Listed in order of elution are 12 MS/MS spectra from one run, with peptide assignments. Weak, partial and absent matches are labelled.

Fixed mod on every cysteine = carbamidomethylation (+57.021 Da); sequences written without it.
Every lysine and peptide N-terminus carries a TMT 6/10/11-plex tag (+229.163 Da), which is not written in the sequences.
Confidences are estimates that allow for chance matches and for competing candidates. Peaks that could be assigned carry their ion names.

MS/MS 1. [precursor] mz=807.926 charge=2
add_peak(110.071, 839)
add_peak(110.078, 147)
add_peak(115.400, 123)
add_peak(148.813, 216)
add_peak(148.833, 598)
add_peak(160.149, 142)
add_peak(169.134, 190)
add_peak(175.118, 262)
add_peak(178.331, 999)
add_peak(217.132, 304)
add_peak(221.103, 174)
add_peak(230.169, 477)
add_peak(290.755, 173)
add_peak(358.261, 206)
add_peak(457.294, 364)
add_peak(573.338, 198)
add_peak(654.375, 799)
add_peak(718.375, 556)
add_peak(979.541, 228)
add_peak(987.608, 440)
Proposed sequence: no reliable match

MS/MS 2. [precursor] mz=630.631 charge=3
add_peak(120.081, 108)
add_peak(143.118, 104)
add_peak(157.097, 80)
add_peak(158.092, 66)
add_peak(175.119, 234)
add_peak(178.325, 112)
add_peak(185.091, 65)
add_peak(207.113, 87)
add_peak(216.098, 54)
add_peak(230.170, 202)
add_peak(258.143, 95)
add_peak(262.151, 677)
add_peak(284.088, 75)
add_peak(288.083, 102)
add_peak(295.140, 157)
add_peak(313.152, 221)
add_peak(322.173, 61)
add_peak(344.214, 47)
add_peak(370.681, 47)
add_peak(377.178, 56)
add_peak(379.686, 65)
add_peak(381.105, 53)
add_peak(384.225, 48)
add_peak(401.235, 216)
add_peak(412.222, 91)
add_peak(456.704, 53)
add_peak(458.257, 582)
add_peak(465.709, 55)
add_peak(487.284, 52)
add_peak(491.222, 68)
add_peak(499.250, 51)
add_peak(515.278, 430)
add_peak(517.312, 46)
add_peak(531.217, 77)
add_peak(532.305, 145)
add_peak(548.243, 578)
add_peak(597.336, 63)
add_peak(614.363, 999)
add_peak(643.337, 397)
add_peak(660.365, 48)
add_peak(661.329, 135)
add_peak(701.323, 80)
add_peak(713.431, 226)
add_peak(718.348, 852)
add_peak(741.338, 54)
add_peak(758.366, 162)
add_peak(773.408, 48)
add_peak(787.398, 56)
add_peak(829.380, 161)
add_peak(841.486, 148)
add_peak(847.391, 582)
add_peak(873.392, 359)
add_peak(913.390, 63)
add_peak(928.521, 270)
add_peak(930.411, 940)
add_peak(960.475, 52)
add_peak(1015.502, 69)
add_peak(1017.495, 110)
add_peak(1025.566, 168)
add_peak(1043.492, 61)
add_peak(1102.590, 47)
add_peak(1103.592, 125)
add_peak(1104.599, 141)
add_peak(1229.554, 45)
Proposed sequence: not identified

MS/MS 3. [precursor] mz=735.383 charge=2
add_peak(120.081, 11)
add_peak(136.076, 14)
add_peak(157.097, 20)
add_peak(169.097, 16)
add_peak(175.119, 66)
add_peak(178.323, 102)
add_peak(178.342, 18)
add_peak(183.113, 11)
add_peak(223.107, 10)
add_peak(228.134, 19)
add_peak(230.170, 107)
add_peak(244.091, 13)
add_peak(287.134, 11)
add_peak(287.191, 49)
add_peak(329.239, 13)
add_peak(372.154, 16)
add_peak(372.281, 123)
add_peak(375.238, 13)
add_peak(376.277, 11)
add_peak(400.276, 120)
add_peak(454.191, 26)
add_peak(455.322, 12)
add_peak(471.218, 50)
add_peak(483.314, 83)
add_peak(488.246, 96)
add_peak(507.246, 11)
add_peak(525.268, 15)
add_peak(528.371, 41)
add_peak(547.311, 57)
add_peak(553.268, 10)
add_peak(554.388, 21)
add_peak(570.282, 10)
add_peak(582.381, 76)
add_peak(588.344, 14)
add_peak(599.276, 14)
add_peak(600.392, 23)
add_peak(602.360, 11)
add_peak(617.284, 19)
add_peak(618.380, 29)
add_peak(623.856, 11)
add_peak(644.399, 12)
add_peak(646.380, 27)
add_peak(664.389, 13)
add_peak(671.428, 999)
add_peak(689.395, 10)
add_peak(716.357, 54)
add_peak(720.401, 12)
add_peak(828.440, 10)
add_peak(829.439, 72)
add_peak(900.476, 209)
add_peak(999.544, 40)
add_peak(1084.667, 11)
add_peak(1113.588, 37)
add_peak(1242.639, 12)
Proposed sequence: no reliable match

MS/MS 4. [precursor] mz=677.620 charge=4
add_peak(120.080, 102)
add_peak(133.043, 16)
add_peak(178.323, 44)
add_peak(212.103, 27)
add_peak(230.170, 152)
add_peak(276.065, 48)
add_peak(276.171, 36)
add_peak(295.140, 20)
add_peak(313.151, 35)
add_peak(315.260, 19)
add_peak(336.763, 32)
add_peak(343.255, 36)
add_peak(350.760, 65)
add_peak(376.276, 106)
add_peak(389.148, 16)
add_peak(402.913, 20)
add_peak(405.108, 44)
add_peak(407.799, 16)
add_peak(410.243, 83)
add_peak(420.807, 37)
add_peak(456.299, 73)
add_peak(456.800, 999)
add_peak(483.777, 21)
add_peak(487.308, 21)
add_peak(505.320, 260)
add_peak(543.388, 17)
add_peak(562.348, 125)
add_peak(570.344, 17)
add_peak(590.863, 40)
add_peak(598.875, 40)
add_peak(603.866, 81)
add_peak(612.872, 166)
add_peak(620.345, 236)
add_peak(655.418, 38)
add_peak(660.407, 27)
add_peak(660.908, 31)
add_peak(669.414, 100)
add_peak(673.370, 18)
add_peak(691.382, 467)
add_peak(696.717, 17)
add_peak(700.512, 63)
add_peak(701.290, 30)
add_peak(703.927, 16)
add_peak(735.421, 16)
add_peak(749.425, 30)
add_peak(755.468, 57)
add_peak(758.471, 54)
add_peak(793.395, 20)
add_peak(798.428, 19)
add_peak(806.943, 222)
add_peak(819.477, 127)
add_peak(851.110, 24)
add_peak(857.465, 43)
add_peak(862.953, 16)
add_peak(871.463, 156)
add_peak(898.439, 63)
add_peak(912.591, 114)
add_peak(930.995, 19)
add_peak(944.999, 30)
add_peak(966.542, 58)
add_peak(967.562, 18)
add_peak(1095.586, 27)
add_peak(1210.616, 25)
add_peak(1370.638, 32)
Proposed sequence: not identified

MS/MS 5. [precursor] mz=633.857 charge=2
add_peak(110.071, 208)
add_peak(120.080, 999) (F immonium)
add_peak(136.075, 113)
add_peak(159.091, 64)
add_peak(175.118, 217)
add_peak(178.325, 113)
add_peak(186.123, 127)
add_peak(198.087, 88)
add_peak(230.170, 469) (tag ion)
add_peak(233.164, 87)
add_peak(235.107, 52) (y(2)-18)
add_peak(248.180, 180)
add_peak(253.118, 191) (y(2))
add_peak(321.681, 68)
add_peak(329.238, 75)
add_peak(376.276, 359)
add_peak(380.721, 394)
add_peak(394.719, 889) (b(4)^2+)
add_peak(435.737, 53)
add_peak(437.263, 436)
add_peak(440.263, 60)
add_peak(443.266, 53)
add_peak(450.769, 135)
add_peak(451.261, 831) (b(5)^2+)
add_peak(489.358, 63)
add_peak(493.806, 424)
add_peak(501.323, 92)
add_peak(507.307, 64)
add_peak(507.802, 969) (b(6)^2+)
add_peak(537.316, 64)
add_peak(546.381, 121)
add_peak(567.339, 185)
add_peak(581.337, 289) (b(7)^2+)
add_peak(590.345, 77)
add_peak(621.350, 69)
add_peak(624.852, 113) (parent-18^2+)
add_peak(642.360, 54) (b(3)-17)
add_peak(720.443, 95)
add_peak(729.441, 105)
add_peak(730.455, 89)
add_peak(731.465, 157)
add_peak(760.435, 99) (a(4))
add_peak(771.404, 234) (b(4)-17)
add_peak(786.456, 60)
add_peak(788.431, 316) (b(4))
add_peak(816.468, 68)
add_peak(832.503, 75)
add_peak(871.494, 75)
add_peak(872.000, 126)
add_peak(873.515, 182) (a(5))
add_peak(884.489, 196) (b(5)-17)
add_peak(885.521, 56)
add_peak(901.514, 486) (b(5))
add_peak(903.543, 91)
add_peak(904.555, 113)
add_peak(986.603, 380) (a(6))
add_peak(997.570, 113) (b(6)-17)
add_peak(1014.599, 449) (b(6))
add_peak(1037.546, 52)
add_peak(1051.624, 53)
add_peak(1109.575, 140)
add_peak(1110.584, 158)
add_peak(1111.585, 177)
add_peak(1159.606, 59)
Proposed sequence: RICELLFS (outside chance)

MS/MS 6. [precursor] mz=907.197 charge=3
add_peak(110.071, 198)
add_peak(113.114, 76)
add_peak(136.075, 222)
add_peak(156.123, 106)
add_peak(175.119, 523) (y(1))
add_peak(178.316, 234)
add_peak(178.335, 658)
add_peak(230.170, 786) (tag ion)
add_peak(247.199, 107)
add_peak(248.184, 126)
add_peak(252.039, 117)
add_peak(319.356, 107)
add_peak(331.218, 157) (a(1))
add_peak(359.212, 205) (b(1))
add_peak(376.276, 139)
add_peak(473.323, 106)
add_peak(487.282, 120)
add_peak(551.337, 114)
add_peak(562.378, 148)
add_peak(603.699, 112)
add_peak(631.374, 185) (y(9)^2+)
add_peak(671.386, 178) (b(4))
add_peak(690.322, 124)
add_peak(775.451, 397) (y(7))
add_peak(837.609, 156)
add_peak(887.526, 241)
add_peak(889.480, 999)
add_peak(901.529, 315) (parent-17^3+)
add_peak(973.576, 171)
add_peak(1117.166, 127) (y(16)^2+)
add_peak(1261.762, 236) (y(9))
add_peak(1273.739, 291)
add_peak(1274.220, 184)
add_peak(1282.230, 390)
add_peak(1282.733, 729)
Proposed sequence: EQAIAMLKDKEPGSFIVR (favoured)

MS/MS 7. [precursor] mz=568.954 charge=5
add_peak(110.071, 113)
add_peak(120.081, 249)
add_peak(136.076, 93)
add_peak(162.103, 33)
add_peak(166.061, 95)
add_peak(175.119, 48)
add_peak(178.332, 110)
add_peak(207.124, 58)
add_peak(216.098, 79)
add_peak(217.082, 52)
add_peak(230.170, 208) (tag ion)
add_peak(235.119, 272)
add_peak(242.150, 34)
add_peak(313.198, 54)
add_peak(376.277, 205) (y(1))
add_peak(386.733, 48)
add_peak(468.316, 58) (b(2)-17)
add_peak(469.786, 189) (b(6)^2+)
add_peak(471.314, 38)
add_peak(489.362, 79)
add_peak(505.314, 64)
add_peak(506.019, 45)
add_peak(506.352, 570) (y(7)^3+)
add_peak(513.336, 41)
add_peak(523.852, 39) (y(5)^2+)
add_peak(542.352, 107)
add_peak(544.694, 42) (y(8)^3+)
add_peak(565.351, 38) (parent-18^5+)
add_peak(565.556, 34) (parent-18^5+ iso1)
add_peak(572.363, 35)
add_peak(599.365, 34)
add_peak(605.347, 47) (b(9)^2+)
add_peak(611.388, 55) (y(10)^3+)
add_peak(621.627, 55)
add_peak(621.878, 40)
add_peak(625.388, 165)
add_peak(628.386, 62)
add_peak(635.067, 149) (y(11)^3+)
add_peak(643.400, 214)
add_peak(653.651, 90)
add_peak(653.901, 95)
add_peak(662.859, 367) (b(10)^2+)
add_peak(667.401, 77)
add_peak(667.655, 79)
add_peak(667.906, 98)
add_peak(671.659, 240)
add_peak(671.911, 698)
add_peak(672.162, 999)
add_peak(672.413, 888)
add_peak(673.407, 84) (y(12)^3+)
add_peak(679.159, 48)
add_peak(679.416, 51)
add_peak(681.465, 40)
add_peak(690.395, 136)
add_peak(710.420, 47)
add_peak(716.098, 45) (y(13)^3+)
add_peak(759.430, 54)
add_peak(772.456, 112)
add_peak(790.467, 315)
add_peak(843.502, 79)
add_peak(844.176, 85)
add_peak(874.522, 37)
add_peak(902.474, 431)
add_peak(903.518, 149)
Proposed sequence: VRPLQDAAEDLKAKLEK (probable)
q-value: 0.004

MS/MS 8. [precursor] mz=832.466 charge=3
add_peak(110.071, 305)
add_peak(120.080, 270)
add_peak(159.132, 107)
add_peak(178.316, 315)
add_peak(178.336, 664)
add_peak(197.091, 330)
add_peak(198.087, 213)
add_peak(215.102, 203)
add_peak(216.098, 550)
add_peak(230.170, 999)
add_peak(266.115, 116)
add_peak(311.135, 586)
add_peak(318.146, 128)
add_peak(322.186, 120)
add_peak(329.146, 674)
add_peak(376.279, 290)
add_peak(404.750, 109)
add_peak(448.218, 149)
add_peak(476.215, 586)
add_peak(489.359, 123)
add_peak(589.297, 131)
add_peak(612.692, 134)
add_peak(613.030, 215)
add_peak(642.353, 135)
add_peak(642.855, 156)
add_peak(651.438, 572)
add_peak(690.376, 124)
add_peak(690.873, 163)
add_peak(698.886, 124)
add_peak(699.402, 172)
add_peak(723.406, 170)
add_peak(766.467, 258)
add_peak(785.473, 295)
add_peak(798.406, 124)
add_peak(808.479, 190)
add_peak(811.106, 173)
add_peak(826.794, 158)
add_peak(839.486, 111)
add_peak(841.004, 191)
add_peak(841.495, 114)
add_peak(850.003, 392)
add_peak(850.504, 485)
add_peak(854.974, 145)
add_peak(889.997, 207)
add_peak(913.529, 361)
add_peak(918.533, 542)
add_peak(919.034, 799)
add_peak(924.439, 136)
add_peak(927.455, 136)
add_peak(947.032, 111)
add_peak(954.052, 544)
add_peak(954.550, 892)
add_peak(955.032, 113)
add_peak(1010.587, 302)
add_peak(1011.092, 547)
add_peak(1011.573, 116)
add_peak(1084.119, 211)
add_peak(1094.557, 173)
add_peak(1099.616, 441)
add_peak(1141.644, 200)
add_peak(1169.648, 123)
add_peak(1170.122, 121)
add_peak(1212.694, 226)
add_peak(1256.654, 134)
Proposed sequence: unknown

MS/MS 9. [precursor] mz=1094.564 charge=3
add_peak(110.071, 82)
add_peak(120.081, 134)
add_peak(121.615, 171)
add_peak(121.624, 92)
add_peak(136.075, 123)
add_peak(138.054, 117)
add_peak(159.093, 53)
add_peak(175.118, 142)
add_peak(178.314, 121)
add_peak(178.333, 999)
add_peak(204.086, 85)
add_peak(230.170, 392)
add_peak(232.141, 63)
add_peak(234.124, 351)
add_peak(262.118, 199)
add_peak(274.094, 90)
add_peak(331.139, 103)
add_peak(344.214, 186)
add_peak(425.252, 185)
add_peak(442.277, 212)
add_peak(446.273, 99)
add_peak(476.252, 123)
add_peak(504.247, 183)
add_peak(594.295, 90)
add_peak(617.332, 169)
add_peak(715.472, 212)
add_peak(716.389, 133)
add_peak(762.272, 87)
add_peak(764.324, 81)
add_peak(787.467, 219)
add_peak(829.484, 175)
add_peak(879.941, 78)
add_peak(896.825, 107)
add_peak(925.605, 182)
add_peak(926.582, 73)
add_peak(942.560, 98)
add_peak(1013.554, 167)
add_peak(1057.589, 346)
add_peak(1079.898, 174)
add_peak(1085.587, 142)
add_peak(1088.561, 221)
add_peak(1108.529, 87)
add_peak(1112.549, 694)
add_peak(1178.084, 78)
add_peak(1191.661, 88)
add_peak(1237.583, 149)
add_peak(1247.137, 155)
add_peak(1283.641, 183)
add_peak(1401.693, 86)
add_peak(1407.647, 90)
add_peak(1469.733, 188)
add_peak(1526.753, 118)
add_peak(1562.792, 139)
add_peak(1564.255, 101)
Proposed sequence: unidentified
Some peaks fit a peptide that may have been co-isolated: NCIVLIDSTPYRQWYESHYALPLGR, charge 3, m/z 1094.23; its peaks: y(1) (175.12), y(2) (232.14), y(4) (442.28), b(2) (504.25), b(3) (617.33), b(5) (829.48), b(6) (942.56), y(9) (1013.55), b(7) (1057.59)

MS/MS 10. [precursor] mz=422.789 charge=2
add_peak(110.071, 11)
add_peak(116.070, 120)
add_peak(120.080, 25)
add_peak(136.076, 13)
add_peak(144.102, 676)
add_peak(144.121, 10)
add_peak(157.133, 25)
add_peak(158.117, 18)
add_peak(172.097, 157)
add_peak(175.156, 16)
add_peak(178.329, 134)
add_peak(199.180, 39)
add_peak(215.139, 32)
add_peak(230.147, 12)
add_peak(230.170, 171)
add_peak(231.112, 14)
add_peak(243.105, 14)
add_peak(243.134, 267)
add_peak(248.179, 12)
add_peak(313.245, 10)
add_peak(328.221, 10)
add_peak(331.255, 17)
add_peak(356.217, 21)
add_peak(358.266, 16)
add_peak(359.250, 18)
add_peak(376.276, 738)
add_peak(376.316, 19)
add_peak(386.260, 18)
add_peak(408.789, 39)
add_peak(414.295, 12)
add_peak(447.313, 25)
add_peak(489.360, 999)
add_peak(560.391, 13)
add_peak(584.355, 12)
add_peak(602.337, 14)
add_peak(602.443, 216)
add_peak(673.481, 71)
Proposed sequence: unknown

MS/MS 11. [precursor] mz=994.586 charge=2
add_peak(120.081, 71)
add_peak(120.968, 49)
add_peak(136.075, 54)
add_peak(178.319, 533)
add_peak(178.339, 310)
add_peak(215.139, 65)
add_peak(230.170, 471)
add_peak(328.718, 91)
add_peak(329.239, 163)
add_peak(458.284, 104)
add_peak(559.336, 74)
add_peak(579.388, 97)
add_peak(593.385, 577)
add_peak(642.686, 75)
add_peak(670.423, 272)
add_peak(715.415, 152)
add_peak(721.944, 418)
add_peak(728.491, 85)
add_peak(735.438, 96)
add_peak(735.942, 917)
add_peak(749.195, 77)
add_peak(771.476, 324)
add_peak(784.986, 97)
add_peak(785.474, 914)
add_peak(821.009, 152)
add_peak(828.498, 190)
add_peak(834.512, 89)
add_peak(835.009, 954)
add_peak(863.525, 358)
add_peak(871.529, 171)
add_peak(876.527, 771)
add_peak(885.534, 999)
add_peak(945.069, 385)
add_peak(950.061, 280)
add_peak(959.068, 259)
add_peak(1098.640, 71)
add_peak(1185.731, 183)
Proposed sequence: no peptide assigned

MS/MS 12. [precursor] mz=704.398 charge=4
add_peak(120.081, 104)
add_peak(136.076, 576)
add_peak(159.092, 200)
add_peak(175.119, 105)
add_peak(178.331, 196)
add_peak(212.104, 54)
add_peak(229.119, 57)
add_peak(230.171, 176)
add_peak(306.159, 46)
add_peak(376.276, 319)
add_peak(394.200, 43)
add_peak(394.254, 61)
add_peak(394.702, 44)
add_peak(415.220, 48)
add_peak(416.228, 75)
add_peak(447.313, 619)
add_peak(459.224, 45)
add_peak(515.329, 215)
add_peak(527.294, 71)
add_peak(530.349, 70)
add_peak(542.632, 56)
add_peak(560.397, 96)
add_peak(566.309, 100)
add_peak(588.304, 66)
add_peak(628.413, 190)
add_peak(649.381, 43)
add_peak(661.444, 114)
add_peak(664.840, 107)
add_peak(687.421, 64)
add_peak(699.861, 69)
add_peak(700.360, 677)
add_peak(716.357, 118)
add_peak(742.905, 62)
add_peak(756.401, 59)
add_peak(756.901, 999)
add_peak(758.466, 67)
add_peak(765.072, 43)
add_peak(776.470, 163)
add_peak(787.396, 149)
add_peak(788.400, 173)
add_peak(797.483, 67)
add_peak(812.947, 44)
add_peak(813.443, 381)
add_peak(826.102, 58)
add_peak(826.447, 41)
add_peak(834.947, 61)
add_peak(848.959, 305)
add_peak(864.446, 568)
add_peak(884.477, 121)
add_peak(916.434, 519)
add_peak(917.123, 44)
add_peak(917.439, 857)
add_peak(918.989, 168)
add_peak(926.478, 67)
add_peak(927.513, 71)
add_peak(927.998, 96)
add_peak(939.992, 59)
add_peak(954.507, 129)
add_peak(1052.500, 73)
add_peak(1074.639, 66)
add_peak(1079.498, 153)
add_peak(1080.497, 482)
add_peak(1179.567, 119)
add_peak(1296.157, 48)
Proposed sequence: not identified

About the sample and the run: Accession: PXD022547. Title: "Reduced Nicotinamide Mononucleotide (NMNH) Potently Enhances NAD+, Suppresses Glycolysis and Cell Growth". Sample from Homo sapiens. Sample conditions: material: cultured cells. The protease used was trypsin. The peptide ions were fragmented by HCD; the mass spectrometer was Orbitrap Fusion Lumos.